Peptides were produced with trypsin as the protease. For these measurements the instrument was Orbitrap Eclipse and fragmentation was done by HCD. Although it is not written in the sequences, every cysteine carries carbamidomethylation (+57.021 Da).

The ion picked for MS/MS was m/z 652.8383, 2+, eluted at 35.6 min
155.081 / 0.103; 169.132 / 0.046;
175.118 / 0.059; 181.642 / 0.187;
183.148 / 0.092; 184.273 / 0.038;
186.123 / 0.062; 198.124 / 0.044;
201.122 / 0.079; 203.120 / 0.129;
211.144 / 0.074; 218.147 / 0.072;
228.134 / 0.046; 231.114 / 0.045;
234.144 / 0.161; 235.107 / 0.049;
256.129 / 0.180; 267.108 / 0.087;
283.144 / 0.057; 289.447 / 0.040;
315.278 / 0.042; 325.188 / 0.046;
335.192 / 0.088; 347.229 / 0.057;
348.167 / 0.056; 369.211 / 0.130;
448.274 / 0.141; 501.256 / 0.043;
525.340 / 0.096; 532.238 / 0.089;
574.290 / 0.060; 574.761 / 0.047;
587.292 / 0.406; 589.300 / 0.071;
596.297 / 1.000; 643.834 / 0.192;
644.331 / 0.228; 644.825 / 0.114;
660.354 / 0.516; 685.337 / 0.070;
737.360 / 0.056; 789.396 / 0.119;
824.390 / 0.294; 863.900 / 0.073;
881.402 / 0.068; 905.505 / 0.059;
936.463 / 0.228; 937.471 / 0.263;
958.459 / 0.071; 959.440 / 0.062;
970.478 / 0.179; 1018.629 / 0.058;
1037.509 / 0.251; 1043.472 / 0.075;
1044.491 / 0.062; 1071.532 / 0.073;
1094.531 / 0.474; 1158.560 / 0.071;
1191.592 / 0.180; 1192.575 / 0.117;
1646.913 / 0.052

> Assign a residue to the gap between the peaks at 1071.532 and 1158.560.
Observed difference: 87.028. Matching residue: serine (S). Residue mass: 87.032.

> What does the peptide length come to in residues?
It contains 12 residues.

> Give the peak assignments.
234.144: y2; 347.229: y3; 448.274: y4; 660.354: y6; 789.396: y7; 936.463: y8; 1037.509: y9; 1094.531: y10; 1191.592: y11; 596.297: y11^2; 211.144: b2; 369.211: b4; 1071.532: b10; 1158.560: b11; 587.292: y11-H2O^2; 183.148: a2; 643.834: parent-H2O^2; 644.331: parent-NH3^2; 155.081: internal PG; 201.122: internal LS; 256.129: internal PGT; 532.238: internal PGTFE; 937.471: y8 M+1

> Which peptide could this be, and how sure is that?
IPGTFEPDTLSK
Conf.: very high, 99%
Alternative assignments: none close

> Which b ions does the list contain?
b2, b4, b10 and b11.

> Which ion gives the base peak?
The ion y11^2 gives the peak at m/z 596.297; it corresponds to the last 11 residues (PGTFEPDTLSK), charge 2+.

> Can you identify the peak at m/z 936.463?
m/z 936.463 is due to y8, that is, the last 8 residues (FEPDTLSK), charge 1+.

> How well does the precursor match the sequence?
The theoretical m/z is 652.8403, which gives an error of -3.0 ppm.